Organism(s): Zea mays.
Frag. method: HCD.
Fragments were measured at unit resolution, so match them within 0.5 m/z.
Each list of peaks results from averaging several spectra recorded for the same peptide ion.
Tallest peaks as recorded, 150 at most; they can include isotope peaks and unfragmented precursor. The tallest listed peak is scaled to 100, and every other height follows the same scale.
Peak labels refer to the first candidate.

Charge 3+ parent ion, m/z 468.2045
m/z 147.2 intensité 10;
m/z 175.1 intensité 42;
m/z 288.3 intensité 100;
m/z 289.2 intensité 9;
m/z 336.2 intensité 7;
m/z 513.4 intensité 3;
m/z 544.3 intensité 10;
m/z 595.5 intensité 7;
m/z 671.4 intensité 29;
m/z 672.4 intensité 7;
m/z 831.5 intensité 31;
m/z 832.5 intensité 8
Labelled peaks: y1 at 175.1, y2 at 288.3, y5++ at 336.2, a6 at 544.3, y9++ at 595.5, y5 at 671.4, y5 13C at 672.4, y6 at 831.5, y6 13C at 832.5
Candidate: AAADGWC[Carbamidomethyl]HMDIR
Reliability: 90%
Modified residues: carbamidomethylation on C7 | Elemental formula: C58H87N19O18S2 | Calculated monoisotopic mass: 1401.5918 Da | Explained intensity: 92% | Bond coverage: 5 of 11